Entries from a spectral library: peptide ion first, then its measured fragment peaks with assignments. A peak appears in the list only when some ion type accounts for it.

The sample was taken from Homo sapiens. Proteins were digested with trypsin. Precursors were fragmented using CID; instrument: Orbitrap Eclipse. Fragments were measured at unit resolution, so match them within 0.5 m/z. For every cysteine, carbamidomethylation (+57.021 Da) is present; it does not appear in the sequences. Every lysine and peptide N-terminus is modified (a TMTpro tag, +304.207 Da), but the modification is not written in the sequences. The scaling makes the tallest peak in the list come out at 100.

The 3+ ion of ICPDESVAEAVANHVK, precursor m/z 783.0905
344.33 13 y3++
418.31 24 b1
451.31 90 y1
452.32 12 y1 iso1
550.40 74 y2
551.41 16 y2 iso1
553.44 23 b7++
578.33 32 b2
579.37 10 b2 iso1
588.94 47 b8++
653.45 29 b9++
687.49 37 y3
688.74 36 b10++
738.54 17 b11++
801.48 25 y4
855.55 11 y5-NH3
872.54 50 y5
873.54 18 y5 iso1
885.70 35 y14++
899.63 92 b14++
919.49 17 b5
949.25 100 b15++
965.69 38 y15++
971.64 13 y6
988.53 13 b6-H2O
1006.58 16 b6
1105.54 23 b7
1106.56 11 b7 iso1
1305.65 14 b9
1475.79 16 b11
1546.84 10 b12
Confidence: 0.99

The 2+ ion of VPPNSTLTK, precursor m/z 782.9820
376.29 9 a1
404.29 39 b1
405.27 3 b1 iso1
451.32 4 y1
552.35 5 y2
572.48 3 y8-H2O++
581.30 56 y8++
665.50 3 y3
712.43 1 b4
853.57 2 y5
900.58 1 b6
967.61 1 y6
1013.62 2 b7
1064.64 3 y7
1114.63 2 b8
1143.69 2 y8-H2O
1161.66 100 y8
1162.65 21 y8 iso1
Confidence: 0.99

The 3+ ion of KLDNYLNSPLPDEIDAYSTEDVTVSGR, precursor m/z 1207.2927
483.31 19 b3++
519.35 13 y5
618.38 24 y6
678.46 30 b6++
733.42 14 y7
735.59 40 b7++
779.13 58 b8++
827.58 11 b9++
862.48 12 y8
884.21 100 b10++
927.65 25 y17++
963.53 14 y9
965.61 20 b3
990.16 38 b12++
1032.77 24 y19++
1050.52 42 y10
1051.56 22 y10 iso1
1054.72 34 b13++
1076.43 20 y20++
1111.33 29 b14++
1168.88 64 b15++
1284.65 46 y12
1285.81 53 b17++
1355.84 17 b6
1399.65 35 y13
1400.64 22 y13 iso1
1469.90 20 b7
1470.92 15 b7 iso1
1502.01 24 b21++
1512.75 14 y14
1513.68 12 y14 iso1
1538.93 11 b8-H2O
1551.51 16 b22++
1556.91 29 b8
1557.85 15 b8 iso1
1641.78 18 y15
1651.57 13 b24++
1767.08 28 b10
1768.00 19 b10 iso1
1853.88 58 y17
1854.83 62 y17 iso1
Confidence: 0.99

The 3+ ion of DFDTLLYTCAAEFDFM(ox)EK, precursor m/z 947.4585
451.35 96 y1
580.42 57 y2
637.43 30 b8++
727.41 37 y3
752.90 40 b10++
788.56 81 b11++
853.12 59 b12++
874.55 66 y4
896.57 73 b5
897.61 35 b5 iso1
916.88 32 y12++
926.61 73 b13++
989.56 100 y5
990.55 29 y5 iso1
1009.56 72 b6
1010.51 43 b6 iso1
1136.60 79 y6
1172.59 96 b7
1173.62 34 b7 iso1
1195.81 37 b17++
1265.62 31 y7
Confidence: 0.99

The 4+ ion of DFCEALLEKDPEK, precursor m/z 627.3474
339.24 46 y3++
396.76 9 y4++
451.38 22 y1
452.36 7 y1 iso1
464.35 22 b5++
520.86 55 b6++
551.28 10 y9+++
562.39 11 y2-H2O
577.35 67 b7++
580.43 9 y2
581.47 4 y2 iso1
641.96 19 b8++
677.49 100 y3
678.45 17 y3 iso1
733.98 14 y7++
790.60 9 y8++
792.50 33 y4
793.48 8 y4 iso1
858.17 16 b9++
915.41 63 b10++
927.46 9 b5
1040.49 7 b6
Confidence: 0.99

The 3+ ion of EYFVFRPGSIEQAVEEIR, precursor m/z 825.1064
288.19 12 y2
417.21 5 y3
434.21 6 b1
573.72 10 b6++
744.41 7 b3
751.04 7 b10++
843.43 8 b4
844.49 9 y7
879.35 9 b12++
915.09 16 b13++
964.66 13 b14++
973.47 5 y8
1020.83 29 y17++
1029.23 30 b15++
1093.79 100 b16++
1129.64 7 b6-NH3
1150.33 20 b17++
1327.67 17 y12
1328.71 8 y12 iso1
Confidence: 0.99